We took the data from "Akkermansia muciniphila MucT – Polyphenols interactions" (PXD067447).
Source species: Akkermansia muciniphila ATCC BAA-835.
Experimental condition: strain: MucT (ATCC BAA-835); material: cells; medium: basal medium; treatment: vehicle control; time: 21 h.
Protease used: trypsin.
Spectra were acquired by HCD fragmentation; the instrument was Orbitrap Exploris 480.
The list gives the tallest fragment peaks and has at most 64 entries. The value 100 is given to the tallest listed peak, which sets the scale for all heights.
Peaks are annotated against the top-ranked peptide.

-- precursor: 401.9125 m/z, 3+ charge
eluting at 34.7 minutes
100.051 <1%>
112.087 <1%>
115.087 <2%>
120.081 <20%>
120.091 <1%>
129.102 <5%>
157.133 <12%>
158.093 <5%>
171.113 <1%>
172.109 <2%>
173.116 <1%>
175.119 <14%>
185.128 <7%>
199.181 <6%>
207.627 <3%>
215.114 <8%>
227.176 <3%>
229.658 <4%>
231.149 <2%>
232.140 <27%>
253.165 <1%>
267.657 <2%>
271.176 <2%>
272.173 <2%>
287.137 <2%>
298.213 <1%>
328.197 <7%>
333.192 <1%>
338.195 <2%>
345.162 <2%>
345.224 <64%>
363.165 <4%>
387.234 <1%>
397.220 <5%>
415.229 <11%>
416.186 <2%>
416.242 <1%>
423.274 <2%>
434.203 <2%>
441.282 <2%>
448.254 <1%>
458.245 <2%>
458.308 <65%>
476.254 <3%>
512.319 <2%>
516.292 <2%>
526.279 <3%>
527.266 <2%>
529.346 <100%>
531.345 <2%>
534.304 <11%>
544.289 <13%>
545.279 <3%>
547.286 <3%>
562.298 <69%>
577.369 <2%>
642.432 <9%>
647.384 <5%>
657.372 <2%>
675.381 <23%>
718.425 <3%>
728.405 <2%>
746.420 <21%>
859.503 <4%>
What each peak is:
| m/z | ion |
|---|---|
| 175.119 | y1 |
| 232.140 | y2 |
| 345.224 | y3 |
| 173.116 | y3++ |
| 458.308 | y4 |
| 229.658 | y4++ |
| 529.346 | y5 |
| 642.432 | y6 |
| 271.176 | b3 |
| 328.197 | b4 |
| 415.229 | b5 |
| 562.298 | b6 |
| 675.381 | b7 |
| 338.195 | b7++ |
| 746.420 | b8 |
| 859.503 | b9 |
| 158.093 | y1-NH3 |
| 215.114 | y2-NH3 |
| 441.282 | y4-NH3 |
| 512.319 | y5-NH3 |
| 253.165 | b3-H2O |
| 397.220 | b5-H2O |
| 544.289 | b6-H2O |
| 657.372 | b7-H2O |
| 728.405 | b8-H2O |
| 387.234 | a5 |
| 534.304 | a6 |
| 647.384 | a7 |
| 718.425 | a8 |
| 157.133 | int LA-CO |
| 171.113 | int LG |
| 185.128 | int LA |
| 199.181 | int LL-CO |
| 227.176 | int LL |
| 287.137 | int AAGS |
| 298.213 | int LAL |
| 363.165 | int AGSF |
| 112.087 | R-NH3 immonium |
| 120.081 | F immonium |
Interpretation: KAAGSFLALLGR (near certain)
Elemental formula: C55H94N16O14
Mass error: +1.8 ppm
Bonds covered: 9 of 11
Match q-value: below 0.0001
Order taken from the database: K1-A3